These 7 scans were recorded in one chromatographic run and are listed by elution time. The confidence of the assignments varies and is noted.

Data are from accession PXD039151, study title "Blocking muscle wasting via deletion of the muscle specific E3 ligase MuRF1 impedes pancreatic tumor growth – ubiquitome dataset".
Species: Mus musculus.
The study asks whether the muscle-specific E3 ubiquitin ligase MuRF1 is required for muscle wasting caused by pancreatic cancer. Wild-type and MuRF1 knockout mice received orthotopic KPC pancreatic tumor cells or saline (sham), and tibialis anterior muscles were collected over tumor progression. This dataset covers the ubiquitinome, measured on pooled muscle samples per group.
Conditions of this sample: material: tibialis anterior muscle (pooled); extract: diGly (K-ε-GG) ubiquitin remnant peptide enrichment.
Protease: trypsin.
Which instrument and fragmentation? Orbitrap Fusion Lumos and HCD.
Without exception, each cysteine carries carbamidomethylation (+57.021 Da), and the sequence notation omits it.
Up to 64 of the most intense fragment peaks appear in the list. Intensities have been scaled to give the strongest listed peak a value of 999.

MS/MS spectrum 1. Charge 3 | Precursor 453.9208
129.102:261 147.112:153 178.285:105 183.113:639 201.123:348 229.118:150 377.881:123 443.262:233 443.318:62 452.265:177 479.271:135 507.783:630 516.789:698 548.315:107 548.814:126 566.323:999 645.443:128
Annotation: 147.112: y1, 645.443: y4, 452.265: y6(2+), 516.789: y7(2+), 566.323: y8(2+), 377.881: y8(3+), 229.118: b2, 129.102: y1-H2O, 443.262: y6-H2O(2+), 507.783: y7-H2O(2+), 201.123: a2
Peptide matches:
- EVVEEEK[GG]KKK (45%)
- EVVEEEKK[GG]KK (30%)
- EVVEEEKKK[GG]K (20%)
These differ only in where the modification sits.

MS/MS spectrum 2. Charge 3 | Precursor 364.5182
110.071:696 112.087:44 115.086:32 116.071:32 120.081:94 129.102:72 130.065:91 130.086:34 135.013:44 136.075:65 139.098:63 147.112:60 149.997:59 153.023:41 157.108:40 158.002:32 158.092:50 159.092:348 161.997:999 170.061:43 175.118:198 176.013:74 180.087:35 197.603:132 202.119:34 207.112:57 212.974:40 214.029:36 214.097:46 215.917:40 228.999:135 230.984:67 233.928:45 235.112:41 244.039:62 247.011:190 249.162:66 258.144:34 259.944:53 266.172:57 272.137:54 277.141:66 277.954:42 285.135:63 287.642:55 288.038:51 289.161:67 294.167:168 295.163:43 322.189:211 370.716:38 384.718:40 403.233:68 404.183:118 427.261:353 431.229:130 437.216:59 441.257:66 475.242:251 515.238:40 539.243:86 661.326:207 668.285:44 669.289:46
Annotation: 175.118: y1, 289.161: y2, 475.242: y3, 661.326: y4, 294.167: b2, 431.229: b3, 157.108: y1-H2O, 158.092: y1-NH3, 272.137: y2-NH3, 277.141: b2-NH3, 207.112: b3-H2O(2+), 266.172: a2, 403.233: a3, 110.071: Imm-H, 112.087: Imm-R-NH3, 159.092: Imm-W
Peptide matches:
- RHHWWNR (98%)
Precursor mass error: +0.6 ppm; Order not fixed by the main ion series: R1-H2

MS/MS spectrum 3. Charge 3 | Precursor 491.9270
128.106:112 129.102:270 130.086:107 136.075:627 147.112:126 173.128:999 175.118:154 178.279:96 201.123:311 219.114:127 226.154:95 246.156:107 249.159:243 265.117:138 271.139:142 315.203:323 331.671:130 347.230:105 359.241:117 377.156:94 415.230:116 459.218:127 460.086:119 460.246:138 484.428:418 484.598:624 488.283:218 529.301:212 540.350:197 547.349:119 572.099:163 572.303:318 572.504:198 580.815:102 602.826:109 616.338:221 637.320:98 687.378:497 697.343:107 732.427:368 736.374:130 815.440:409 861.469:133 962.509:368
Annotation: 175.118: y1, 246.156: y2, 359.241: y3, 488.283: y4, 616.338: y5, 687.378: y6, 815.440: y7, 637.320: y10(2+), 201.123: b2, 173.128: a2, 459.218: internal DTK[GG]
Peptide matches:
- TVDTK[GG]QAQELAR (99%)
Precursor mass error: +0.6 ppm; Order not fixed by the main ion series: T1-V2, D3-K5

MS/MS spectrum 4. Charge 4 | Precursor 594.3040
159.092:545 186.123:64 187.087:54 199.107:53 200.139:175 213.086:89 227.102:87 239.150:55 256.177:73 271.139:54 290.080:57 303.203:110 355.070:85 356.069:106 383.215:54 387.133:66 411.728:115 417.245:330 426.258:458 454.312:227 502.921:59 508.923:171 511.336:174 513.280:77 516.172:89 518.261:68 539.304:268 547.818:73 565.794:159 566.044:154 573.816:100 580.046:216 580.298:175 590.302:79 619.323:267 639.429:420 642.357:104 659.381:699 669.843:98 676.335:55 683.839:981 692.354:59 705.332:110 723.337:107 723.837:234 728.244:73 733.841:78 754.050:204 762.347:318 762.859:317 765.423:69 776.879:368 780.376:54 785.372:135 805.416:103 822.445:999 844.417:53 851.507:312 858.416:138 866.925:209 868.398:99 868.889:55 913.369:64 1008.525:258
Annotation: 303.203: y3, 417.245: y4, 659.381: y5, 822.445: y6, 411.728: y6(2+), 1008.525: y7, 762.347: y11(2+), 868.398: y13(2+), 256.177: b2, 454.312: b4, 511.336: b5, 639.429: b6, 851.507: b8, 426.258: b8(2+), 539.304: b10(2+), 619.323: b11(2+), 683.839: b12(2+), 776.879: b13(2+), 518.261: b13(3+), 858.416: b14(2+), 642.357: y5-NH3, 805.416: y6-NH3, 239.150: b2-NH3, 186.123: internal GK, 199.107: internal PE-CO, 213.086: internal PD, 227.102: internal PE, 271.139: internal NGV, 290.080: internal EC, 387.133: internal PEC, 513.280: internal K[GG]NGV, 516.172: internal PECE, 159.092: Imm-W
Peptide matches:
- VRVVGKPDPECEWYK[GG]NGVK (85%)
- VRVVGKPDPECEWYKNGVK[GG] (15%)
These differ only in where the modification sits.
Precursor mass error: -1.3 ppm; Order not fixed by the main ion series: V1-R2, P7-D8, P9-E10, G17-K19

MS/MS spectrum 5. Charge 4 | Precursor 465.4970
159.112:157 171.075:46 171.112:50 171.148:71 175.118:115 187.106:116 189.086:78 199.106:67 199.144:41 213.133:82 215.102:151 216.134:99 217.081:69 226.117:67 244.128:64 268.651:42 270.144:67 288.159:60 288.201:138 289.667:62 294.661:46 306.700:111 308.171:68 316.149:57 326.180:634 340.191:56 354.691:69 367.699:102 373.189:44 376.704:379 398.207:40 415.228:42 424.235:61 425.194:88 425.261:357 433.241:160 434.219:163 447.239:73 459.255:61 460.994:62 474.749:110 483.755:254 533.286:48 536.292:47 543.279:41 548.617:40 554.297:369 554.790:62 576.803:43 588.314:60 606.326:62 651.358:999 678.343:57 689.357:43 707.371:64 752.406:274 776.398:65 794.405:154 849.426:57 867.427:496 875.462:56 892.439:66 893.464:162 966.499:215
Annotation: 175.118: y1, 288.201: y2, 425.261: y3, 213.133: y3(2+), 554.297: y4, 651.358: y5, 326.180: y5(2+), 752.406: y6, 376.704: y6(2+), 867.427: y7, 434.219: y7(2+), 966.499: y8, 483.755: y8(2+), 533.286: y9(2+), 576.803: y10(2+), 548.617: y14(3+), 216.134: b2, 459.255: b4, 606.326: b5, 707.371: b6, 794.405: b7, 893.464: b8, 447.239: b8(2+), 536.292: y4-H2O, 268.651: y4-H2O(2+), 367.699: y6-H2O(2+), 849.426: y7-H2O, 474.749: y8-H2O(2+), 199.106: b2-NH3, 588.314: b5-H2O, 294.661: b5-H2O(2+), 689.357: b6-H2O, 776.398: b7-H2O, 875.462: b8-H2O, 460.994: precursor-H2O(4+), 159.112: internal SV-CO, 171.075: internal TS-H2O, 171.148: internal VV-CO, 187.106: internal SV, 189.086: internal TS, 199.144: internal VV, 215.102: internal VD, 217.081: internal DT, 244.128: internal KD, 316.149: internal VDT
Peptide matches:
- SKDKFTSVVDTPEHLR (99%)
Precursor mass error: +0.2 ppm; Order not fixed by the main ion series: S1-K2, D3-K4

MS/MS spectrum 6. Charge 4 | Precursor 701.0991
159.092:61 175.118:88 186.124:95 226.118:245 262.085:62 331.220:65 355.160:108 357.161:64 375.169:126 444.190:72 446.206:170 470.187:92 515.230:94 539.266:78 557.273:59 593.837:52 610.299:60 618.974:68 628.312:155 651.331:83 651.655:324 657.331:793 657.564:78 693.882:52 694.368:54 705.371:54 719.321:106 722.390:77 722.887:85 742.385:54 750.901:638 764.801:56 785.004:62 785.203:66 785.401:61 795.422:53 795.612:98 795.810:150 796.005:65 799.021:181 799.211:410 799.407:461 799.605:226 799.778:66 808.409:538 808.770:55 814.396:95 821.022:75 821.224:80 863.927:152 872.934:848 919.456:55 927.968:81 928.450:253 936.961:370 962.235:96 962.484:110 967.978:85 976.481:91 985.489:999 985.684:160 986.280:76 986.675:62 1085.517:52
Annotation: 175.118: y1, 331.220: y2, 593.837: y9(2+), 693.882: y11(2+), 722.390: y12(2+), 750.901: y13(2+), 808.409: y14(2+), 872.934: y15(2+), 936.961: y16(2+), 985.489: y17(2+), 657.331: y17(3+), 262.085: b2, 375.169: b3, 446.206: b4, 719.321: b6, 742.385: y13-NH3(2+), 799.407: y14-H2O(2+), 863.927: y15-H2O(2+), 928.450: y16-NH3(2+), 976.481: y17-H2O(2+), 357.161: b3-H2O, 814.396: b7-H2O, 226.118: internal PQ, 355.160: internal PQE, 470.187: internal PQED, 159.092: Imm-W, 722.887: y12(2+) isotope
Peptide matches:
- CTLAWSLPQEDGGAEITHYIVERR (99%)
Precursor mass error: +2.5 ppm; Order not fixed by the main ion series: C1-T2, W5-S6, A14-E15, I16-E22

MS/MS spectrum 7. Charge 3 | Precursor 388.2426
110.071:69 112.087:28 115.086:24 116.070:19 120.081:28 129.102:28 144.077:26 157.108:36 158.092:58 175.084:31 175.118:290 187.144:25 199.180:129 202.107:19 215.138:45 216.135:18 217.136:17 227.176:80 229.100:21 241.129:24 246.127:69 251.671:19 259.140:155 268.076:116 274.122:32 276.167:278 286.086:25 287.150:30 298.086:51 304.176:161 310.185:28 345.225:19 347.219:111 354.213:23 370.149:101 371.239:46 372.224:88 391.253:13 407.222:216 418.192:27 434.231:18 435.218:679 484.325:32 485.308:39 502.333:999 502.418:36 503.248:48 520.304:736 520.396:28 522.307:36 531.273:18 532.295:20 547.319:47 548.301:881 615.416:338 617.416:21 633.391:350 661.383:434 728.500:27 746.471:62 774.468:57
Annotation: 175.118: y1, 276.167: y2, 502.333: y4, 251.671: y4(2+), 615.416: y5, 728.500: y6, 304.176: b2, 435.218: b3, 548.301: b4, 661.383: b5, 774.468: b6, 157.108: y1-H2O, 158.092: y1-NH3, 259.140: y2-NH3, 371.239: y3-H2O, 372.224: y3-NH3, 484.325: y4-H2O, 485.308: y4-NH3, 287.150: b2-NH3, 144.077: b2-NH3(2+), 418.192: b3-NH3, 531.273: b4-NH3, 407.222: a3, 520.304: a4, 633.391: a5, 746.471: a6, 187.144: internal LT-CO, 199.180: internal IL-CO, 215.138: internal LT, 227.176: internal IL, 112.087: Imm-R-NH3, 120.081: Imm-F
Peptide matches:
- RFMILLLTR (99%)
Precursor mass error: +0.3 ppm; Order not fixed by the main ion series: R1-F2